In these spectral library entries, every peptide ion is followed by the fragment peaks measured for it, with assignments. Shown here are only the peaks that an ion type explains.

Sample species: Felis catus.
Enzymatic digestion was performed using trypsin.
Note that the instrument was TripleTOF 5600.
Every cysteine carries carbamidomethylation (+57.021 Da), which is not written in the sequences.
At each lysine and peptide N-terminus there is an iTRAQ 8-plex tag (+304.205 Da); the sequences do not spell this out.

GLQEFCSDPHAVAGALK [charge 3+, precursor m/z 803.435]
110.071 (rel. 453) <imm(H)>
308.173 (rel. 356) <internal-HAV>
362.231 (rel. 398) <b(1)>
447.315 (rel. 329) <a(2)>
451.314 (rel. 964) <y(1)>
564.396 (rel. 286) <y(2)>
603.388 (rel. 228) <b(3)>
692.467 (rel. 680) <y(4)>
732.430 (rel. 397) <b(4)>
763.512 (rel. 626) <y(5)>
879.491 (rel. 499) <b(5)>
933.588 (rel. 510) <y(7)>
1223.563 (rel. 284) <b(8)-H2O>
1241.561 (rel. 1000) <b(8)>
Posterior probability: 99%